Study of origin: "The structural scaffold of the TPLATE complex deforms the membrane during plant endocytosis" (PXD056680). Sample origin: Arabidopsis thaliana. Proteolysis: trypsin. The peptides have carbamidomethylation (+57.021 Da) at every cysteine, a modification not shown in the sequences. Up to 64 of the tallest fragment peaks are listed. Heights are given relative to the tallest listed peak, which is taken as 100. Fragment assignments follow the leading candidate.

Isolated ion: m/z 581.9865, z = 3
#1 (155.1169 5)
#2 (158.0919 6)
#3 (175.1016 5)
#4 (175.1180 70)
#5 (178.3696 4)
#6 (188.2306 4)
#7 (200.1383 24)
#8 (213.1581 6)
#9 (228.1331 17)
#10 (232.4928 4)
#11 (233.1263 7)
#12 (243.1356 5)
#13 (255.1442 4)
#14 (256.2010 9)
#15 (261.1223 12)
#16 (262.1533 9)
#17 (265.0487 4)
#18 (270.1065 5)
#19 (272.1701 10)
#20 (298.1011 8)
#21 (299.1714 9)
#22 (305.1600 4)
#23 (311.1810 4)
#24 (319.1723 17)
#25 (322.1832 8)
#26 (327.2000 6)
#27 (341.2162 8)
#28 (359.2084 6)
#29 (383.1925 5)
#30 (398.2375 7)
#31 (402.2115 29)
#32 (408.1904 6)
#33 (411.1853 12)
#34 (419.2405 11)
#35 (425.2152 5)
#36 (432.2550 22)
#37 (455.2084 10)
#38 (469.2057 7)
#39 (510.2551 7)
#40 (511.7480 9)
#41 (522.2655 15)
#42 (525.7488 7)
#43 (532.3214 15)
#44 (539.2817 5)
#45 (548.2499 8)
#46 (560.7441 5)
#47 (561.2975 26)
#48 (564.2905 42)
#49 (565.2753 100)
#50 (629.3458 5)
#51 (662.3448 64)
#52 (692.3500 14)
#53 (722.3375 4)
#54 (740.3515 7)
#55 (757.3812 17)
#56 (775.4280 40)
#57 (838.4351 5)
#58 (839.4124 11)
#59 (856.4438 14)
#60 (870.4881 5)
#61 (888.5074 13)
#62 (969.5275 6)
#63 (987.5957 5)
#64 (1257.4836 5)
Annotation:
ion	m/z
y1 +R	175.1180
y2 +S	262.1533
y3 +G	319.1723
y4 +I	432.2550
y5 +E	561.2975
y6 +T	662.3448
y7 +L	775.4280
y8 +L	888.5074
y9 +V	987.5957
b2 +NL	228.1331
b3 +A	299.1714
b7	757.3812
b8 +V	856.4438
b9 +L	969.5275
y1-NH3	158.0919
y8-H2O	870.4881
b7-NH3	740.3515
b8-H2O	838.4351
b8-NH3	839.4124
a2	200.1383
int VL	213.1581
int EL	243.1356
Plausible peptides: {"NLASELEVLLTEIGSR": 0.99}
Modifications: none
Elemental formula: C75H130N20O27
Calculated mass: 1742.9414 Da
Mass error: -2.2 ppm
Explained intensity: 47%
Cleavages seen: 11 of 15
Neutral mass: 1742.938 Da
Cleavage: one end was not made by the enzyme